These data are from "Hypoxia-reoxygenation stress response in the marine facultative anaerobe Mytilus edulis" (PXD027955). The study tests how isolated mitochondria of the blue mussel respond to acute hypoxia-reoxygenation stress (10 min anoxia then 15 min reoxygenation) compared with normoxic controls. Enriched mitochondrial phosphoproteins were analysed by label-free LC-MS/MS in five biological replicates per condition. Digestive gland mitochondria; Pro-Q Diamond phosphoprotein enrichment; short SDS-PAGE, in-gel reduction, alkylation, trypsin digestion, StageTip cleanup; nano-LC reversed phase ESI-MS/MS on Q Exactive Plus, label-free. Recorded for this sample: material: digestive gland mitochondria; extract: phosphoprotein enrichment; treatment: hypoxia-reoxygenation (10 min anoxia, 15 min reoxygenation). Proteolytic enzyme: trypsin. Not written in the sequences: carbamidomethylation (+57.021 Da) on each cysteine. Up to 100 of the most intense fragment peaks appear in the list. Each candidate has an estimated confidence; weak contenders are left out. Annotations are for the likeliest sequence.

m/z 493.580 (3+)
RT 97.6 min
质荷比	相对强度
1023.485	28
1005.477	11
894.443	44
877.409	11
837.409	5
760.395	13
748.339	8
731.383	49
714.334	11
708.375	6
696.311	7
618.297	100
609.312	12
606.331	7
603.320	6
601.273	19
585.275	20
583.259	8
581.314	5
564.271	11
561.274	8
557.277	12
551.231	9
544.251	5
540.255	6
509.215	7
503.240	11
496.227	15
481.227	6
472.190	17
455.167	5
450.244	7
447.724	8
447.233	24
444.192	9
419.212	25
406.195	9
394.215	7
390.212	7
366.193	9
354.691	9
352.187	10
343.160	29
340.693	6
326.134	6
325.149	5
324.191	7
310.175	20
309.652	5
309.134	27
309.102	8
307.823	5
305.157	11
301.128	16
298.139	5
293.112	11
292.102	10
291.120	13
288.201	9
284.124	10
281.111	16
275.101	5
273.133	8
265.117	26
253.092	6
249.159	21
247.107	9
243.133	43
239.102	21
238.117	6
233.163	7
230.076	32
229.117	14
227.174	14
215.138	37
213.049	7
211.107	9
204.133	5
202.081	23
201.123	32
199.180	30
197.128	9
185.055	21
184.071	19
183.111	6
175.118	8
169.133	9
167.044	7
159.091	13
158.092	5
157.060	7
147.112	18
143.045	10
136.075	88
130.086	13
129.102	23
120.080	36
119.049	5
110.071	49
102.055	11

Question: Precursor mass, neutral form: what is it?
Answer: 1477.718 Da, i.e. (m/z − 1.00728) × 3.

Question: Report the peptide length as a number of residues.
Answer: 12 amino acid residues.

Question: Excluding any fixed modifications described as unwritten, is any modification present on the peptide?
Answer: No, nothing to report.

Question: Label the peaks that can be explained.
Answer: 102.06 (immonium E) | 110.07 (immonium H) | 129.10 (y1-H2O) | 130.09 (y1-NH3) | 136.08 (immonium Y) | 147.11 (y1) | 199.18 (int LL-CO) | 201.12 (int DL-CO) | 202.08 (a2) | 213.05 (b2-NH3) | 215.14 (int LE-CO) | 227.17 (int LL) | 229.12 (int DL) | 230.08 (b2) | 243.13 (int LE) | 265.12 (int EY-CO) | 273.13 (int HY-CO) | 275.10 (int EY-H2O) | 293.11 (int EY) | 301.13 (int HY) | 309.65 (y5²⁺) | 310.18 (y2) | 325.15 (b3-H2O) | 326.13 (b3-NH3) | 343.16 (b3) | 366.19 (y6²⁺) | 406.20 (int LEY) | 447.23 (y3) | 447.72 (y7²⁺) | 472.19 (int GNHY) | 503.24 (y8-H2O²⁺) | 544.25 (y4-NH3) | 561.27 (y4) | 585.28 (b10²⁺) | 601.27 (y5-NH3) | 618.30 (y5) | 731.38 (y6) | 877.41 (y7-NH3) | 894.44 (y7) | 1005.48 (y8-H2O) | 1023.49 (y8)

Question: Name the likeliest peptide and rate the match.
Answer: NDLLEYIGNHYK - high

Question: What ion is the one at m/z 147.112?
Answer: At m/z 147.112 the ion is y1, which denotes the last residue (K), charge 1+.

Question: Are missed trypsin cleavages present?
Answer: No site was missed.